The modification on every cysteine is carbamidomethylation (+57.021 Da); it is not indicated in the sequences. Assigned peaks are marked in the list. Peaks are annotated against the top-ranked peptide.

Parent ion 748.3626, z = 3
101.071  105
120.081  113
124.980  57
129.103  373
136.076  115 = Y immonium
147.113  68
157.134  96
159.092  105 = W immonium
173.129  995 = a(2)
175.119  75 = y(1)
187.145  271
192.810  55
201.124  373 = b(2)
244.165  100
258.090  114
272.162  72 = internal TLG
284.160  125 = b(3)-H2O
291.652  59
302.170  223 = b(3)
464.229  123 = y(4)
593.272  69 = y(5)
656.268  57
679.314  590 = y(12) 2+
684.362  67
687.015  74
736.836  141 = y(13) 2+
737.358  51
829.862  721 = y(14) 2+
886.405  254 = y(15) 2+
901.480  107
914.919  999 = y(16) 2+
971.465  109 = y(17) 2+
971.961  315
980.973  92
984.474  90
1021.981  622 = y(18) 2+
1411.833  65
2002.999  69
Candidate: TVTLGIWDTAGSERYEAMSR
Match probability: 99%
Mods: none; Formula: C96H151N27O33S; Explained intensity: 70%; Bond coverage: 10 of 19; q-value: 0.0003; Protein match: Ras-related protein Rab-24 (RAB24, Q969Q5); Protein positions: 56-75; Species: Homo sapiens; Stretches of unproven order: T1-V2, T9-Y15, A17-S19

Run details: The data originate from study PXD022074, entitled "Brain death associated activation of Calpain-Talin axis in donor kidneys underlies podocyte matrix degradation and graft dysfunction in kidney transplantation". Derived from Homo sapiens. Sample conditions: run type: fraction series; material: kidney cortex biopsy, pooled; fraction: gel slice 20. Protein digestion was performed with trypsin. The peptides were measured on Q Exactive HF.